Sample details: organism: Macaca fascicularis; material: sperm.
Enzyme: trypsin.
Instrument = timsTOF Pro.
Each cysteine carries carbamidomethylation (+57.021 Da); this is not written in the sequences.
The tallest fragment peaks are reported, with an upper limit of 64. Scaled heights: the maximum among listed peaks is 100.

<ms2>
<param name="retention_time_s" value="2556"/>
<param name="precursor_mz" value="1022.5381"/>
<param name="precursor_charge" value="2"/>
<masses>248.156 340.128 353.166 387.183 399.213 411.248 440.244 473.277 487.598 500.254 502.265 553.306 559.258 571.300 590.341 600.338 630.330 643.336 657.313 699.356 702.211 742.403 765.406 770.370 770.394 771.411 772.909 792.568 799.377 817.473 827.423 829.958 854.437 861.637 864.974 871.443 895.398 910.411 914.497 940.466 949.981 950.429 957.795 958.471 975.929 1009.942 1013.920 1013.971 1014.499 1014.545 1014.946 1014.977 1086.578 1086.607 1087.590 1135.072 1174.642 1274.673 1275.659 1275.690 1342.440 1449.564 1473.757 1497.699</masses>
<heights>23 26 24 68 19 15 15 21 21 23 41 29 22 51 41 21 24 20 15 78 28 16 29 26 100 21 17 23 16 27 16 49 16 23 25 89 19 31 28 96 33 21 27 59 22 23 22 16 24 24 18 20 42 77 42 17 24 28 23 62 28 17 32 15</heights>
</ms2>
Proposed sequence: TDVAIAGAATSPATGAVSIAATK [0.99]
Precursor error: -11.3 ppm | Backbone bonds with an ion: 12 of 22 | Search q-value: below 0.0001 | Measured neutral mass: 2043.062 Da
Interpreted peaks: y2 at 248.156, b4 at 387.183, b6 at 571.300, y6 at 590.341, b8 at 699.356, a9 at 742.403, b9 at 770.394, y18++ at 772.909, y9 at 817.473, y20++ at 864.974, b10 at 871.443, y21++ at 914.497, b11-H2O at 940.466, b11 at 958.471, y12 at 1086.607, y14 at 1274.673, y17 at 1473.757